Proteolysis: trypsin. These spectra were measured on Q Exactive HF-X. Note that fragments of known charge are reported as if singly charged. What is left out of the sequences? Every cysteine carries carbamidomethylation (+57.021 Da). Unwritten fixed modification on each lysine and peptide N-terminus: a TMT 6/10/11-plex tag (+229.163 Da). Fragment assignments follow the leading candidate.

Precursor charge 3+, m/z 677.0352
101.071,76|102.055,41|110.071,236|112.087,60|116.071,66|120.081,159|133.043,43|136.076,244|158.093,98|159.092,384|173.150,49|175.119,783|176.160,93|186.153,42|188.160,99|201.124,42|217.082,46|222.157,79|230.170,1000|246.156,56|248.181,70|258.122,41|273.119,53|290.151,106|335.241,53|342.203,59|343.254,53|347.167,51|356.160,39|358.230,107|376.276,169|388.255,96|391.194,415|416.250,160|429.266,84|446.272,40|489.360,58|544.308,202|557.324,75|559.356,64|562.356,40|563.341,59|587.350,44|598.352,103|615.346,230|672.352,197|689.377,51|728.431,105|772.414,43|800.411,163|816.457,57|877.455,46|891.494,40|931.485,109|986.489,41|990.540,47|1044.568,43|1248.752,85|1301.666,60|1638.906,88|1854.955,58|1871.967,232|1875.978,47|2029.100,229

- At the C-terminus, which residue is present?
  The residue is arginine (R).

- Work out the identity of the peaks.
  immonium Q at 101.071 | immonium R-NH3 at 112.087 | immonium F at 120.081 | immonium Y at 136.076 | y1-NH3 at 158.093 | immonium W at 159.092 | y1 at 175.119 | DT internal at 217.082 | cleaved tag at 230.170 | y2-NH3 at 273.119 | a1 at 388.255 | y3 at 391.194 | b1 at 416.250 | b2 at 544.308 | a3 at 587.350 | b3 at 615.346 | b4 at 728.431 | b5 at 891.494 | b6 at 1248.752 | y8 at 1301.666 | b9 at 1638.906 | prec at 2029.100

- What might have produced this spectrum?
  1. WQAIYKQFDTDR, 99%

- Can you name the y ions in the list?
  y1, y3 and y8.

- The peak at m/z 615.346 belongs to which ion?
  The identity of the m/z 615.346 peak is b3: the first 3 residues (WQA), charge 1+.

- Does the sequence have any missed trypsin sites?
  1, after K6.

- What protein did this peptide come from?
  Calpain small subunit 1 (CAPNS1, P04632), residues 174 to 185.